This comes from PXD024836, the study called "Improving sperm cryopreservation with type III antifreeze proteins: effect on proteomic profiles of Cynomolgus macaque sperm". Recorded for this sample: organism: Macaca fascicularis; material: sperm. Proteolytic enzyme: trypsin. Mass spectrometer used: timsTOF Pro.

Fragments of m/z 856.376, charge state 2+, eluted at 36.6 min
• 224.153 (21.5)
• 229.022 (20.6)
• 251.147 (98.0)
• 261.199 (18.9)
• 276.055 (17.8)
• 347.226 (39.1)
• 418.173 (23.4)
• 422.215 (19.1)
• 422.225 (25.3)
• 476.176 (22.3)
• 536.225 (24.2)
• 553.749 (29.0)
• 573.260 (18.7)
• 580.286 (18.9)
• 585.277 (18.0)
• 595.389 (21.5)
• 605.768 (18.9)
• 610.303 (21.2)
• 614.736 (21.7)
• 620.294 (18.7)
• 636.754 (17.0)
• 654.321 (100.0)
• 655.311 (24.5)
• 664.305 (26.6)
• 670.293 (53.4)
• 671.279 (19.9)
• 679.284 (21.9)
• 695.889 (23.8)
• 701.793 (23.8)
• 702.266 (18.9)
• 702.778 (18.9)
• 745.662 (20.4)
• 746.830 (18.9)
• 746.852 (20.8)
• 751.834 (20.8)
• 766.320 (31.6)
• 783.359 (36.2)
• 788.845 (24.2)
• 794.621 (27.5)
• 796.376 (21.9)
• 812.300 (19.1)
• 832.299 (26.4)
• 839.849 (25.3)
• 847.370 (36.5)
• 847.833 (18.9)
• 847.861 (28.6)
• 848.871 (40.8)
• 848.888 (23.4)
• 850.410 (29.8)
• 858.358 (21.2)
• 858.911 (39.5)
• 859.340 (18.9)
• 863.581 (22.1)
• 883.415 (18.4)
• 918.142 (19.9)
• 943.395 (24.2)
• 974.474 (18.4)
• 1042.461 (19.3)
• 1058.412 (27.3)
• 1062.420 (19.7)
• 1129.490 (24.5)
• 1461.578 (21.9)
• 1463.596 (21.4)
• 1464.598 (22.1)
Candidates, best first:
1. HLSTC(cam)ALC(cam)DFC(cam)SLK (confidence 0.90)
PTMs: carbamidomethylation on C5, carbamidomethylation on C8 and carbamidomethylation on C11; Molecular formula: C71H114N20O23S3; Monoisotopic mass: 1710.7528 Da; Explained intensity: 28%; Precursor neutral mass: 1710.737 Da
Assignments: 347.226 [y3+], 654.321 [y5+], 1042.461 [y8+], 1461.578 [y12+], 251.147 [b2+], 670.293 [b6+], 943.395 [b8+], 1058.412 [b9+], 679.284 [y11-NH3++], 847.370 [precursor-H2O++], 847.861 [precursor-NH3++]